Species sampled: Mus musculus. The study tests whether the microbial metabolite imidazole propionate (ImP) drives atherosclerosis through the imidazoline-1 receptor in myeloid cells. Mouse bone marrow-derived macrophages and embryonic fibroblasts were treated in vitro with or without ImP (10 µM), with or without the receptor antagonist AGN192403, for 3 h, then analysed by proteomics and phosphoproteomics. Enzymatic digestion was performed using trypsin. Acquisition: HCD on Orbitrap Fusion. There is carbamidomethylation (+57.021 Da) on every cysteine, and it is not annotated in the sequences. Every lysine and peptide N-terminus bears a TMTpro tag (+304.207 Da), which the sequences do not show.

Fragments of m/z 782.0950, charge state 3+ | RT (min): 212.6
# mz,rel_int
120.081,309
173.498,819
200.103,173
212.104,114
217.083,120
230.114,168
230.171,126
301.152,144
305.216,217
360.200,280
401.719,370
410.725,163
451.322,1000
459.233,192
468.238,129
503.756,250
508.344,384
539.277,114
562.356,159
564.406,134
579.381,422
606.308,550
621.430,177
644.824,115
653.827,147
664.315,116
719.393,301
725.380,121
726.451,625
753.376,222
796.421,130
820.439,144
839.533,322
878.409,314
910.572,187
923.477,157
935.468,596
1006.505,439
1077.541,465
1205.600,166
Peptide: DADLTDAAQTQALFQK
Assignment confidence: firm, 99%
Molecular formula: C90[13C]14H168N22[15N]4O34 | Theoretical neutral mass: 2343.2567 Da | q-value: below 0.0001 | Protein's organism: Mus musculus | Order taken from the database: D1-D3, T10-Q11
Peak identities: {"120.081": "Imm-F", "200.103": "AQ internal", "212.104": "QT-H2O internal", "217.083": "TD internal", "230.114": "QT internal", "301.152": "AQT internal", "305.216": "tag ion", "451.322": "y1", "562.356": "y2-NH3", "579.381": "y2", "606.308": "b3", "719.393": "b4", "726.451": "y3", "820.439": "b5", "839.533": "y4", "910.572": "y5", "935.468": "b6", "1006.505": "b7", "1077.541": "b8", "1205.600": "b9"}